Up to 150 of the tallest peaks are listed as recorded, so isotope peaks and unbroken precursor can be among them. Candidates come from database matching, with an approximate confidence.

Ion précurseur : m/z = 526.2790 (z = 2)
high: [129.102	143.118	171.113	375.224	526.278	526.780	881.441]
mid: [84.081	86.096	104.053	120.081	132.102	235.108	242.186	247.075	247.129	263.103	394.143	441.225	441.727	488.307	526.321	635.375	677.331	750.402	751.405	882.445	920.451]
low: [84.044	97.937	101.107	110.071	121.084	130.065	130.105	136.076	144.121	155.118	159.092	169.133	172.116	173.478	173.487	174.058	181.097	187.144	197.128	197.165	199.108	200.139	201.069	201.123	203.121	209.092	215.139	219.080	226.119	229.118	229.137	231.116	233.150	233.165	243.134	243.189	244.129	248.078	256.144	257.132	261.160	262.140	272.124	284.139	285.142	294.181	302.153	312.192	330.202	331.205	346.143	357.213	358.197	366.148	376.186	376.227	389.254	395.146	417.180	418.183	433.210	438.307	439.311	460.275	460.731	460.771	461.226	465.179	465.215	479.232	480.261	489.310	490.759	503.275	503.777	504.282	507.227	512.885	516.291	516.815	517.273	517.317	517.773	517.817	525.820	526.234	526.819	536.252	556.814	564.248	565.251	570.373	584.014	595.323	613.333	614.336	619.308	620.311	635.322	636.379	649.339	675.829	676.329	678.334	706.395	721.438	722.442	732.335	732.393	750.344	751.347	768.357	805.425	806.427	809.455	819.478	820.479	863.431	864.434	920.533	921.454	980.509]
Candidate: AVMDFIKDL
Conf.: secure, 99%
Formula: C48H78N10O14S; Intensity explained: 78%; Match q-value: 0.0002; From protein: DNA polymerase kappa (POLK, Q9UBT6); Residues: 341-349; Measured neutral mass: 1050.543 Da; Order not shown by the fragments: none
Interpreted peaks: a2+ at 143.118, p++ at 526.278, y7+ at 881.441, b2+ at 171.113, p++ 13C at 526.780, y3+ at 375.224, imm(L/I) at 86.096, y6+ at 750.402, imm(M) at 104.053, y7+ 13C at 882.445, internal MD at 247.075, imm(K-NH3) at 84.081, y7++ at 441.225, imm(F) at 120.081, internal MDF at 394.143, b8+ at 920.451, y5+ at 635.375, y4+ at 488.307, y1+ at 132.102, y2+ at 247.129, b6+ at 677.331, y6+ 13C at 751.405, y7++ 13C at 441.727, internal DF at 263.103, internal DF-CO at 235.108, b5+ at 564.248, b8+ 13C at 921.454, b3+ at 302.153, internal FI-CO at 233.165, b7+ at 805.425, internal MD-CO at 219.080, p-H2O++ at 517.273, internal DFIK at 504.282, internal MDFI at 507.227, b4+ at 417.180, y3-H2O+ at 357.213, y5+ 13C at 636.379, b3-H2O+ at 284.139, y3+ 13C at 376.227, b8++ at 460.731, a2+ 13C at 144.121, internal DFI at 376.186, p-H2O++ 13C at 517.773, internal KD at 244.129, b2+ 13C at 172.116, internal MDF 13C at 395.146, y7-H2O+ at 863.431, y8++ at 490.759, y4+ 13C at 489.310, internal VM-CO at 203.121, b6+ 13C at 678.334, b7+ 13C at 806.427, a5+ at 536.252, imm(K) at 101.107, internal FI at 261.160, y8+ at 980.509, internal VMD at 346.143, imm(F) 13C at 121.084, internal MD 13C at 248.078, internal FIK at 389.254, a6+ at 649.339, internal VM at 231.116, b5+ 13C at 565.251, y6-H2O+ at 732.393, b3-H2O+ 13C at 285.142, y2-H2O+ at 229.118, b4+ 13C at 418.183, y3-NH3+ at 358.197, y7-H2O+ 13C at 864.434
Probably mixed in: KLPVPWPTL/2 at m/z 525.82, with y2+ at 233.150, b2+ at 242.186, y3+ at 330.202, b4+ at 438.307, y5+ at 613.333, b6+ at 721.438, y7+ at 809.455

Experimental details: Sampled organism(s): Homo sapiens. Recorded for this sample: run type: fraction series; strain: SK-N-MC expressing HLA-A*02:01; material: cells; health: Ewing sarcoma; treatment: interferon gamma; dose: 100 IU/mL; time: 24 h; extract: HLA class I peptides (bb7.2 immunoprecipitation); fraction: 6. Data were acquired on peptides that had not been treated with a protease. MS/MS on Orbitrap Fusion, fragmentation by HCD.